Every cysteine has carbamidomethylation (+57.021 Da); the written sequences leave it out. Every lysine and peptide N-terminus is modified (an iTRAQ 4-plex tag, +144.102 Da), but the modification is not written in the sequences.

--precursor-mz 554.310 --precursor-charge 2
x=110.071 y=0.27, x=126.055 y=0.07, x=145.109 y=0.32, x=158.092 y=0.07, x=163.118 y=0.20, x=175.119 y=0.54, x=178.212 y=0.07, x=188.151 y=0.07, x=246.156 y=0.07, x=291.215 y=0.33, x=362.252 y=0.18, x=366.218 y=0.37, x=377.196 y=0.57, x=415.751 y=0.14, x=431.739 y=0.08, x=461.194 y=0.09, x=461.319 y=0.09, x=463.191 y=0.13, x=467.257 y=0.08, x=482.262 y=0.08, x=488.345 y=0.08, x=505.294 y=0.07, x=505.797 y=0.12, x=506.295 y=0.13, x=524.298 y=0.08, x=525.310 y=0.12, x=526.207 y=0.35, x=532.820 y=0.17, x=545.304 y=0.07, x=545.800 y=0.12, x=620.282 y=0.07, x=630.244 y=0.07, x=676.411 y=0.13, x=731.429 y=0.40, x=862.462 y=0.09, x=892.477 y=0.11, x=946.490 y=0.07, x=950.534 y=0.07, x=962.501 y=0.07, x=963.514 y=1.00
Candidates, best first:
#1 AKQDMAR: 99%
Modified residues: only the fixed ones
Chemical formula: C40[13C]6H82N14[15N]2O13S
Bond coverage: 5 of 6
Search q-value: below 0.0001
Neutral mass: 1106.605 Da
Stretches of unproven order: Q3-D4
Marked peaks:
mz,ion
145.109,intact tag
158.092,y1-NH3
175.119,y1
188.151,a1
246.156,y2
366.218,b4++
377.196,y3
431.739,b5++
467.257,b6++
488.345,b2
545.304,p-H2O++
545.800,p-NH3++
620.282,y5
731.429,b4
862.462,b5
892.477,y6

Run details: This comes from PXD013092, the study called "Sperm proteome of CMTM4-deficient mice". The sample derives from Mus musculus. Experimental condition: material: sperm; itraq mix: Cmtm4 knockout and wild type. Digestion of the proteins employed trypsin. MS instrument: Q Exactive.